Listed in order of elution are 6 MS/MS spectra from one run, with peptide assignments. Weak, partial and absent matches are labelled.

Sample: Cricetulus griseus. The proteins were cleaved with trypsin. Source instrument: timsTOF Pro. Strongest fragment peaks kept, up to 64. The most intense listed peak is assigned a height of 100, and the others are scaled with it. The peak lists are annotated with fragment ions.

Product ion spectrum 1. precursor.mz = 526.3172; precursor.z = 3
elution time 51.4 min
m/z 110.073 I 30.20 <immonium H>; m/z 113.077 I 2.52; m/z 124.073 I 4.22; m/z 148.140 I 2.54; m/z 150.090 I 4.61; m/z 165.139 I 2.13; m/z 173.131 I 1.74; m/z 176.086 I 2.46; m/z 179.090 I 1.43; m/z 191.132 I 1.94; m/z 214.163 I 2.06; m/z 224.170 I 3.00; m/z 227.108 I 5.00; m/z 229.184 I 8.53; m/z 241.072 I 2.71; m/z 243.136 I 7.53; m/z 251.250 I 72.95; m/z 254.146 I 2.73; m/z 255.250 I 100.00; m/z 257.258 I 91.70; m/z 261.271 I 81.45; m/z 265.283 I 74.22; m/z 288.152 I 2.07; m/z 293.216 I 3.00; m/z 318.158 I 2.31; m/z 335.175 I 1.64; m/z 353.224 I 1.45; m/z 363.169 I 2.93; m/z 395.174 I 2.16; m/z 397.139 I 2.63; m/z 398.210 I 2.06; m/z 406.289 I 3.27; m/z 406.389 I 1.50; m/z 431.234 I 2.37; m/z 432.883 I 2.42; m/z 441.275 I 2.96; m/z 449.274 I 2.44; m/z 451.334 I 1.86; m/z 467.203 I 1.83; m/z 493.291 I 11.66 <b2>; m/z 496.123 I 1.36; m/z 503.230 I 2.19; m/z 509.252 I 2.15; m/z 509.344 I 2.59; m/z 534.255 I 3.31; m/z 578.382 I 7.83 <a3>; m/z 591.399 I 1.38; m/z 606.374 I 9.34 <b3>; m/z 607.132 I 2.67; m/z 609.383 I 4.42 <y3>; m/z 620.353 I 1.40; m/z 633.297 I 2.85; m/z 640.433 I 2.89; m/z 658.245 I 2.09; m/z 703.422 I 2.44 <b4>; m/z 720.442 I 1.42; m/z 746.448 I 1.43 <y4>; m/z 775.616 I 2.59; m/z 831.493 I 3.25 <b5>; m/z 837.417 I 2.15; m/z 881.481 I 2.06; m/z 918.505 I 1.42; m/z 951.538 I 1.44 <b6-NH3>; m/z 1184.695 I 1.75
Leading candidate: [+304.2071]-TSLPQHTGK[+304.2071]
Conf.: fairly high
Alternatives: none found
Precursor mass error: +4.3 ppm
Explained intensity: 12%
Neutral mass: 1575.930 Da

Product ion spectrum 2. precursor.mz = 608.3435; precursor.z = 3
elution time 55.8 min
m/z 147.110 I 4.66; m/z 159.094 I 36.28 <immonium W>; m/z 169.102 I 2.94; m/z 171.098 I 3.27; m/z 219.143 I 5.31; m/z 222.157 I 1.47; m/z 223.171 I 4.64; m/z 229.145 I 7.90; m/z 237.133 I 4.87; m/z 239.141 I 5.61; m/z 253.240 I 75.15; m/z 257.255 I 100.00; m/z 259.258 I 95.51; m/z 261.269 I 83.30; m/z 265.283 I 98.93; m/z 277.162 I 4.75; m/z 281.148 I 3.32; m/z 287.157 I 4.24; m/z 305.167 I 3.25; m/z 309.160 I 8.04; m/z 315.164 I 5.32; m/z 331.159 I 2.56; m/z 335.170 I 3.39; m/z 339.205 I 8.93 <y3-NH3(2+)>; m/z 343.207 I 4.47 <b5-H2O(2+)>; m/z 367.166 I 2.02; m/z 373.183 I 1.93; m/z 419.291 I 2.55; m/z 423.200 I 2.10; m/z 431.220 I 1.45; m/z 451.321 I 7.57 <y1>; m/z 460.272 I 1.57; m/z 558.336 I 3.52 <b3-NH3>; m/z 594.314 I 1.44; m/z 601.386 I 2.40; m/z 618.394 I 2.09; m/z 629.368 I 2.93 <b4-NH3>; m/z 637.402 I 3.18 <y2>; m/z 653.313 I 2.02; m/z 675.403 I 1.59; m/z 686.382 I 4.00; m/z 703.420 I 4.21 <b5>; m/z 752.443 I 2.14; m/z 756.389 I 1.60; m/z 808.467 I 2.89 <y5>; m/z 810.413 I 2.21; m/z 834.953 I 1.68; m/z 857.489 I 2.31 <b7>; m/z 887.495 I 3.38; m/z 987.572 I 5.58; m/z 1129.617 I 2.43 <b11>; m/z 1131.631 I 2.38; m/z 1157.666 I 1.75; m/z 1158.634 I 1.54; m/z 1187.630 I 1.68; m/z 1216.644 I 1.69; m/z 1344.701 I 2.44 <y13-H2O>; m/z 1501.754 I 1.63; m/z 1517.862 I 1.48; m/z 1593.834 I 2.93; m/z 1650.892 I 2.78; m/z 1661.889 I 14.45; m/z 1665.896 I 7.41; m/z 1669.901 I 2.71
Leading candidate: [+304.2071]-RGGAGPGGTGGGWK[+304.2071]
Conf.: fairly high
Alternatives: none found
Precursor mass error: -0.5 ppm
Explained intensity: 12%
Neutral mass: 1822.009 Da

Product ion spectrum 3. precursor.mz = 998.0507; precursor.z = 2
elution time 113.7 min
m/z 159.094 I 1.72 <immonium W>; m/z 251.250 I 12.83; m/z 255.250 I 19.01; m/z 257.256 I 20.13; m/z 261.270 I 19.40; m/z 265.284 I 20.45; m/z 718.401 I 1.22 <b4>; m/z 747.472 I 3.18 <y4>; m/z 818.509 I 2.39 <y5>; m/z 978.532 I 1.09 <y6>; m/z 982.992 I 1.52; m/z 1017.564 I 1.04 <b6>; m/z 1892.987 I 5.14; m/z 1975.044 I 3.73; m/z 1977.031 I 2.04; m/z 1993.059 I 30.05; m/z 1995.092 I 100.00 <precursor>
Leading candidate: [+304.2071]-DGQLWLC[+57.0215]APQAK[+304.2071]
Conf.: fairly high
Alternatives: none found
Precursor mass error: -1.8 ppm
Explained intensity: 45%
Neutral mass: 1994.087 Da

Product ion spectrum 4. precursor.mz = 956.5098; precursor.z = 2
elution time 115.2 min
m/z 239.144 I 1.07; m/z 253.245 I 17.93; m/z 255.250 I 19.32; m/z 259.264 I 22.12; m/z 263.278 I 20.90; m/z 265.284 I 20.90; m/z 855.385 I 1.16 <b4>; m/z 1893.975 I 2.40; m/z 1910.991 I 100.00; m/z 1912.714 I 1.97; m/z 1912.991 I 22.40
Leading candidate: [+304.2071]-QC[+57.0215]MMFSATLSK[+304.2071]
Conf.: low
Alternatives: none found
Neutral mass: 1911.005 Da

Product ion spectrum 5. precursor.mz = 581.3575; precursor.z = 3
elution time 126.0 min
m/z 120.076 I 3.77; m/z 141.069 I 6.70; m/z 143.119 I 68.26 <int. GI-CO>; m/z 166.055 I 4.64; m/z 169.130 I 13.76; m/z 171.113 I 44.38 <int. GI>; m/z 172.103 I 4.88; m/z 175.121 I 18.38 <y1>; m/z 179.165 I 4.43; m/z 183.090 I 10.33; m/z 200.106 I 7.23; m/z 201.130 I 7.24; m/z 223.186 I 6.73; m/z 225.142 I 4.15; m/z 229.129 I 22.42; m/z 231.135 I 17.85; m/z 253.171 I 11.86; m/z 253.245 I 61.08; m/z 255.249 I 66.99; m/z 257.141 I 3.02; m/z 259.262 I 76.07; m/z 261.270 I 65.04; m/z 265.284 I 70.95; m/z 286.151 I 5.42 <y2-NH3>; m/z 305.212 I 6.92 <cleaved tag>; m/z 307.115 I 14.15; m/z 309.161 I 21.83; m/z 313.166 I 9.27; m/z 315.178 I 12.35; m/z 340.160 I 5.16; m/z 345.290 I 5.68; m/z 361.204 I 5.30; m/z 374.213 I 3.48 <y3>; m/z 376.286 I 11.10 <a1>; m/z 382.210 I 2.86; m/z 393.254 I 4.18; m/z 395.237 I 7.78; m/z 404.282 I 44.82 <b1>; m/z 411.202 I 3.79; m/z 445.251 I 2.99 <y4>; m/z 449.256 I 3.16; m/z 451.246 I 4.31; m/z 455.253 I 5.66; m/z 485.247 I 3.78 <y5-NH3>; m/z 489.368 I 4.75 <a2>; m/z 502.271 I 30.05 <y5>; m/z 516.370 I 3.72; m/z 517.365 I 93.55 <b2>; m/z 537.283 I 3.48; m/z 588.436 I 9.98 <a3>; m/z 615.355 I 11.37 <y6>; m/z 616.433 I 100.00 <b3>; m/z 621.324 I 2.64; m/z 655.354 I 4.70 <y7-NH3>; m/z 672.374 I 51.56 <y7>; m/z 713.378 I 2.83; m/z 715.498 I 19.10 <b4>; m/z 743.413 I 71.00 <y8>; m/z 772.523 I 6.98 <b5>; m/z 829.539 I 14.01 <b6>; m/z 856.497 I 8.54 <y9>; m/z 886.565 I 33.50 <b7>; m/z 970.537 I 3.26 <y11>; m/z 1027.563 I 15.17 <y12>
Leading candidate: [+304.2071]-VLVVGGGIAGLGAAQR
Conf.: high
Alternatives: none found
Precursor mass error: -1.6 ppm
Explained intensity: 54%
Neutral mass: 1741.051 Da

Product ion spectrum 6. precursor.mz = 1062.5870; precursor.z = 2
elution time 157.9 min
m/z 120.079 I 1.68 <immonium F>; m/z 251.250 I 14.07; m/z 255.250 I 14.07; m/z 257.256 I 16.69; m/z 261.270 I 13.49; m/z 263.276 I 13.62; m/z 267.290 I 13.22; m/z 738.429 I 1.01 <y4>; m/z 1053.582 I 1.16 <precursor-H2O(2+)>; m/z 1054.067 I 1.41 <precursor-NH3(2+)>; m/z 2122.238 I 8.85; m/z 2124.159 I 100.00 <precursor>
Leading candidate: [+304.2071]-EVAFFNNFLTDAK[+304.2071]
Conf.: low
Alternatives: none found
Neutral mass: 2123.159 Da